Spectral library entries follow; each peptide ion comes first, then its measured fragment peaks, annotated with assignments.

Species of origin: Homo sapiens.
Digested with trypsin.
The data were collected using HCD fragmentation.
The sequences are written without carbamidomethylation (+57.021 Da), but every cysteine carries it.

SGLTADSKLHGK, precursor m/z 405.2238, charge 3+
110.072 ... 45 = imm H
117.066 ... 294 = a(2)
120.081 ... 43
129.103 ... 438 = y(1)-H2O
130.087 ... 38 = y(1)-NH3
134.045 ... 38
136.076 ... 124
142.124 ... 40
143.118 ... 132
145.061 ... 464 = b(2)
145.098 ... 234
147.113 ... 53 = y(1)
149.024 ... 32
159.077 ... 61
171.113 ... 59
173.093 ... 213
175.120 ... 55
183.114 ... 36
186.124 ... 52 = y(2)-H2O
187.145 ... 135
204.135 ... 352 = y(2)
209.130 ... 39
213.124 ... 103
215.140 ... 205
216.136 ... 102
226.155 ... 46
230.153 ... 34 = a(3)
240.135 ... 35 = b(3)-H2O
247.130 ... 1000
251.151 ... 108
254.150 ... 907 = int. GLT-H2O
258.146 ... 207 = b(3)
268.167 ... 42
272.162 ... 109 = int. GLT
288.121 ... 130 = int. TAD
303.216 ... 116
323.185 ... 32 = y(3)-H2O
326.137 ... 103
335.208 ... 59 = y(6)^2
341.194 ... 217 = y(3)
387.188 ... 254
392.718 ... 39 = y(7)^2
401.209 ... 34
419.241 ... 45
428.237 ... 32 = y(8)^2
454.280 ... 225 = y(4)
466.281 ... 45 = int. SKLH
478.764 ... 163 = y(9)^2
514.173 ... 106
527.251 ... 53 = b(6)-H2O
535.308 ... 54 = y(10)^2
541.311 ... 101
582.374 ... 40 = y(5)
601.262 ... 32
638.330 ... 32
652.344 ... 48
656.351 ... 38
669.406 ... 226 = y(6)
753.384 ... 41
766.427 ... 41 = y(7)-H2O
784.436 ... 293 = y(7)
786.435 ... 38
855.476 ... 160 = y(8)
1125.552 ... 32
Confidence in the match: very strong, 99%